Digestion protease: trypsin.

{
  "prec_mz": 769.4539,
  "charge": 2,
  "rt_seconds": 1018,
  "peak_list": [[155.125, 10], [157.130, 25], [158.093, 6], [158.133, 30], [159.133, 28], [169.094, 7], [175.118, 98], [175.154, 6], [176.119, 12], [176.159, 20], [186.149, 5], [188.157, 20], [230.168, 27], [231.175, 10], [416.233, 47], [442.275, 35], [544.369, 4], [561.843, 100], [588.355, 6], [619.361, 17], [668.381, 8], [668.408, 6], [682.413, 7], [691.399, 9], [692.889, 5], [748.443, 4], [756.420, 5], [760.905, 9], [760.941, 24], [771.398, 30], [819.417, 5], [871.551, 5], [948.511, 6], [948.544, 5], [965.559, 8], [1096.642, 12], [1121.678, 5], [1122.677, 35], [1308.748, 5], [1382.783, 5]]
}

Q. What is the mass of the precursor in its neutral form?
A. 1536.893 Da. Working: subtract the proton mass 1.00728 from the m/z, then multiply by 2.

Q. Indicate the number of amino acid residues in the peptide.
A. Residue count: 10.

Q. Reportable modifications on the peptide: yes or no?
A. Yes, it bears a TMT 6/10/11-plex tag on the N-terminus and a TMT 6/10/11-plex tag on K4.

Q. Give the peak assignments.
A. y(1)-NH3 at 158.093 | y(1) at 175.118 | whole tag at 230.168 | b(2) at 416.233 | y(4) at 442.275 | y(8)²⁺ at 561.843 | y(9)²⁺ at 619.361 | precursor-NH3²⁺ at 760.941 | b(6) at 1096.642 | y(8) at 1122.677

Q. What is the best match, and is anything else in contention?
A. (+229.16)-ADPK(+229.16)PEPAVR [confident]